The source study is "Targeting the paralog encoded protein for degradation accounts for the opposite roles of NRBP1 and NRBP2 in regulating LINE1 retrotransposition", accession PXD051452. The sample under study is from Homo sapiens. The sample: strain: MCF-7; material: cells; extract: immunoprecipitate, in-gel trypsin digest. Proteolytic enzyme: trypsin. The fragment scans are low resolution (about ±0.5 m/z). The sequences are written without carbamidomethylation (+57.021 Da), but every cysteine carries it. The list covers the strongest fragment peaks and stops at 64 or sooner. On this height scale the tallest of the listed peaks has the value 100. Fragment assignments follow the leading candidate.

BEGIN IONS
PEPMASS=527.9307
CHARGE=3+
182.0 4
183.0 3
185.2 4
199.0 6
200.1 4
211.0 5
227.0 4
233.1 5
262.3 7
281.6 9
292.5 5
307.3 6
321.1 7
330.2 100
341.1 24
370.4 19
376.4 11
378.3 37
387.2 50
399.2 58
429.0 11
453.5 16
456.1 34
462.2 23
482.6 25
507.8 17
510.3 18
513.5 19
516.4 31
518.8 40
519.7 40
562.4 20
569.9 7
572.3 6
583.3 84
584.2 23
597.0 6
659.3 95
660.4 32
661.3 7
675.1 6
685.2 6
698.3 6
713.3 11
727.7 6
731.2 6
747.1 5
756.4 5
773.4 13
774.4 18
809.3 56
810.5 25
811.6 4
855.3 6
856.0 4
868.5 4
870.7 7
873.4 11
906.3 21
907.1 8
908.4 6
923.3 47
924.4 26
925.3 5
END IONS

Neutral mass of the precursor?
1580.770 Da, calculated as (m/z − 1.00728) × 3.

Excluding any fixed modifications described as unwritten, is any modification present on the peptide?
No, none.

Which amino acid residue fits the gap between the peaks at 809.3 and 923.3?
The gap comes to 114.0. The residue that fits is asparagine (N), residue mass 114.0.

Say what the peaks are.
b2-H2O = 199.0, y2 = 262.3, y4^2 = 281.6, y5^2 = 330.2, b6^2 = 341.1, y6^2 = 387.2, y3 = 399.2, y11^3 = 456.1, b8^2 = 462.2, y4 = 562.4, b5 = 583.3, b5 iso1 = 584.2, y5 = 659.3, y5 iso1 = 660.4, y6 = 773.4, b7 = 809.3, b8 = 923.3, b8 iso1 = 924.4

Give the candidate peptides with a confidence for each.
TDRPLPENPYHSR
Probability correct: 90%
Not ruled out: QWTQQHLDAADLR [5%]
Another sequence also explains some of the peaks.